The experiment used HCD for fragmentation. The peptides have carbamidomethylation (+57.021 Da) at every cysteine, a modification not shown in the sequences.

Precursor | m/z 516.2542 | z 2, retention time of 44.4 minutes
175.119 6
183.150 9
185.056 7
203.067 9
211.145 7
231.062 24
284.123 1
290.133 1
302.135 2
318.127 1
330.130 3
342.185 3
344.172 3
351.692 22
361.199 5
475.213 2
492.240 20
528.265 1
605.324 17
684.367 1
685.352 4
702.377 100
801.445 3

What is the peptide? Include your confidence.
DDVPLMWR (confident, 99%)

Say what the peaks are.
702.38 → y5
231.06 → b2
351.69 → y5(2+)
492.24 → y3
605.32 → y4
183.15 → int(PL-28)
203.07 → a2
211.15 → int(PL)
175.12 → y1
361.20 → y2
685.35 → y5-17
801.45 → y6
344.17 → y2-17
342.19 → int(PLM)
330.13 → b3
475.21 → y3-17
302.14 → a3
318.13 → int(MW)
290.13 → int(MW-28)
528.27 → int(PLMW)

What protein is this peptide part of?
Bifunctional 3'-phosphoadenosine 5'-phosphosulfate synthase 1 (PAPSS1, O43252), residues 461 to 468.